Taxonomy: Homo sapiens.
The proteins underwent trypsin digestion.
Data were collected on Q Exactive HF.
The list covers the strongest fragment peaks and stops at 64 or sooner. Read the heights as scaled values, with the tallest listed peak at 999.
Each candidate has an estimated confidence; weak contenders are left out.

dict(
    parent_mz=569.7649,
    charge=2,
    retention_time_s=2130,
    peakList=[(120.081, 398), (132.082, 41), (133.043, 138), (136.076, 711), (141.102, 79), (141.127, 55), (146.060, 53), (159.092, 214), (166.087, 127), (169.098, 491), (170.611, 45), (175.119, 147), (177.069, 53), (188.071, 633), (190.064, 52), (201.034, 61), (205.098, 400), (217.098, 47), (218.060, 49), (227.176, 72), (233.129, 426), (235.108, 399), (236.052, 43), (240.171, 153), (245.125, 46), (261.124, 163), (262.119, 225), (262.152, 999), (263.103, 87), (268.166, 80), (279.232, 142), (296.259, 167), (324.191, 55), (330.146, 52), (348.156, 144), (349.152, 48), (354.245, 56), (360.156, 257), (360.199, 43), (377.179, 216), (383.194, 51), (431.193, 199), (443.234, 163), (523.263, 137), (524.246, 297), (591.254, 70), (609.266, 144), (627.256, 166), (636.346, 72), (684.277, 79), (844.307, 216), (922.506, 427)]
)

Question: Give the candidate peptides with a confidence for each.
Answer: {"DFPAVPYSGW": "99%"}

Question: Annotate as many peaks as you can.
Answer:
- imm F, 120.08
- imm Y, 136.08
- imm W, 159.09
- y1, 205.10
- a2, 235.11
- y2, 262.12
- b2, 263.10
- int. PAV, 268.17
- int. PYS-18, 330.15
- int. PYS, 348.16
- y3, 349.15
- b3, 360.16
- b4, 431.19
- y5-18, 591.25
- y5, 609.27

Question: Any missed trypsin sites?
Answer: Zero missed sites.

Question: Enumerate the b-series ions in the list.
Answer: b2, b3 and b4.